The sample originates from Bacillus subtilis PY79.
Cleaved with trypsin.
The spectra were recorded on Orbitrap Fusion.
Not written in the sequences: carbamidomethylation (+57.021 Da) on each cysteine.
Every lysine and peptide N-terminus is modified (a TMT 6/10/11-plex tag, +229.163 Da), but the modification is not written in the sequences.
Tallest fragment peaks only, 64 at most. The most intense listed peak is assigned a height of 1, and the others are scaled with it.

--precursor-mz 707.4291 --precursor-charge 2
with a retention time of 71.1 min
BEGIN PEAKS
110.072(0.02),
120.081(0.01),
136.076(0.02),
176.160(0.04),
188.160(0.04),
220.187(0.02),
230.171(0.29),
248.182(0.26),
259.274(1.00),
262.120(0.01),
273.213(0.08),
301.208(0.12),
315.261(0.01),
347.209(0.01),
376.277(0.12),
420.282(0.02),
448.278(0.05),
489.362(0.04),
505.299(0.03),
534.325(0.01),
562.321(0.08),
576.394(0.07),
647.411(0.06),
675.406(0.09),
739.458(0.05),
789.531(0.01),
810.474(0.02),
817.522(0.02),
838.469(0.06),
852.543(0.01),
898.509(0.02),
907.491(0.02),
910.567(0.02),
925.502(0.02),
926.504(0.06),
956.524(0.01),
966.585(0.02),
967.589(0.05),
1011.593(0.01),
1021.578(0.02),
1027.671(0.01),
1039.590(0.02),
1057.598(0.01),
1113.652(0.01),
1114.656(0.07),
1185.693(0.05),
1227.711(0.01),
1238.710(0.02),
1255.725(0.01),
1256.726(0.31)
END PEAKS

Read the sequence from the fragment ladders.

Charge 2+ and m/z 707.4291 put the neutral mass of the precursor at 1412.844 Da.

With water plus a proton (19.018) as the starting point, the y ladder from the C-terminus reads:
y1 376.277: +357.259 = K(+229.16)
y2 489.362: +113.085 = L/I
y3 576.394: +87.032 = S
y4 739.458: +163.064 = Y
y5 852.543: +113.085 = L/I
y 966.585: +114.042 = a gap consistent with N, or G + G
y 1113.652: +147.067 = F
From: last y ion; to: whole peptide (MH+); difference: 300.20 = A with the terminal +229.16

Beginning at a proton (1.007), read the b ions from the N-terminus:
b1 301.208: +300.201 = A with the terminal +229.16
b2 448.278: +147.070 = F
b3 505.299: +57.021 = G
b4 562.321: +57.022 = G
b5 675.406: +113.085 = L/I
b6 838.469: +163.063 = Y
b7 925.502: +87.033 = S
Step from the last b ion to MH+ less water: 470.34 = maybe K(+229.16) + L/I; order not shown

The matched peptide is AFGGLYSLK, calculated mass 1412.843 Da. The masses do not tell L from I, so that choice is not read from the ladders.

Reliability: 0.99
Assignments: 120.081 [imm F]; 136.076 [imm Y]; 230.171 [intact tag]; 262.120 [internal FGG]; 273.213 [a1]; 301.208 [b1]; 376.277 [y1]; 420.282 [a2]; 448.278 [b2]; 489.362 [y2]; 505.299 [b3]; 534.325 [a4]; 562.321 [b4]; 576.394 [y3]; 647.411 [a5]; 675.406 [b5]; 739.458 [y4]; 810.474 [a6]; 838.469 [b6]; 852.543 [y5]; 907.491 [b7-H2O]; 925.502 [b7]; 966.585 [y7]; 1113.652 [y8]